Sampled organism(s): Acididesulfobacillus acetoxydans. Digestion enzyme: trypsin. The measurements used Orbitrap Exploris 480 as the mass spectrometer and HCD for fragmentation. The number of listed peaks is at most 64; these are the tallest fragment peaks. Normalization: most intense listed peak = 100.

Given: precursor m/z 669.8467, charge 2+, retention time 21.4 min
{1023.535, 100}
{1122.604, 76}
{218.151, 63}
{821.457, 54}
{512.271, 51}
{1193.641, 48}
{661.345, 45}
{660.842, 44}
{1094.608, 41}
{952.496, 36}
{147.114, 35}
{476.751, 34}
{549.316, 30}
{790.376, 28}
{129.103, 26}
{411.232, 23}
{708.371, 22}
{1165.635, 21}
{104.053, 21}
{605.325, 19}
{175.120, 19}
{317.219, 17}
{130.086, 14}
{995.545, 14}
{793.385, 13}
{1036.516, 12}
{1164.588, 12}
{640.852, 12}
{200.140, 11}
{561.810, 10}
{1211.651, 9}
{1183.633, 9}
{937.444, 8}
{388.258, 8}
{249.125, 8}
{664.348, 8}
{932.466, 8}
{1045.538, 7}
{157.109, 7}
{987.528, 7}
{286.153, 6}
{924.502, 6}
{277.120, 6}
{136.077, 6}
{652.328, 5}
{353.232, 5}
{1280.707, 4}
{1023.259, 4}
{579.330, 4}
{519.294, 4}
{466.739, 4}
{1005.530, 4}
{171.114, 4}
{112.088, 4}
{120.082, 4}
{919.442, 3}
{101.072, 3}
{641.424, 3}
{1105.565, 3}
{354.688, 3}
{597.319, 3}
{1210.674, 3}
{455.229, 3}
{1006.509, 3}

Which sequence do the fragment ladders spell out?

The precursor's neutral mass is 1337.679 Da, given m/z 669.8467 and charge 2+.

Start at 19.018 (water plus a proton) and follow the y series from the C-terminus:
y1 175.120: +156.102 = R
y 549.316: +374.196 = residues not identified by this step
y 664.348: +115.032 = D
y 793.385: +129.037 = E
The gap from the last y ion to the whole peptide (MH+) is 545.30, which corresponds to residues not identified by this step

Reading the b ions from the N-terminus, with a proton (1.007) as the start:
b2 277.120: +276.113 = a gap consistent with E + F
b 790.376: +513.256 = residues not identified by this step
b 937.444: +147.068 = F
b 1036.516: +99.072 = V
Between the last b ion and the whole peptide (MH+ - H2O): 284.16 = a gap consistent with Q + R

Across the two ladders, b 277.120 to the complement of y 793.385: 269.19 = a gap consistent with L/I + R
Across the two ladders, b 1036.516 to the complement of y 175.120: 128.06 = Q

Partial sequence: [276.113][269.19]EDFVQR.

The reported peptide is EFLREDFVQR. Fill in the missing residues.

- EF: calculated 276.111, observed 276.113
- LR: calculated 269.185, observed 269.19
The whole peptide comes to 1337.673 Da, against 1337.679 measured.

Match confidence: near certain
Matched peaks: 101.072 imm(Q), 112.088 imm(R-NH3), 120.082 imm(F), 157.109 y1-H2O, 175.120 y1, 249.125 a2, 277.120 b2, 286.153 y2-NH3, 466.739 y7-NH3++, 549.316 y4, 605.325 y9++, 660.842 precursor-H2O++, 661.345 precursor-H2O++ isotope, 664.348 y5, 790.376 b6, 793.385 y6, 919.442 b7-H2O, 932.466 y7-NH3, 937.444 b7, 1036.516 b8, 1045.538 y8-NH3
Probably co-isolated: RPVPEELMAVAK [z=2] - 147.114 y1, 218.151 y2, 317.219 y3, 353.232 b3, 388.258 y4, 519.294 y5, 579.330 b5, 708.371 b6, 821.457 b7, 952.496 b8, 987.528 y9, 1023.535 b9, 1122.604 b10, 1193.641 b11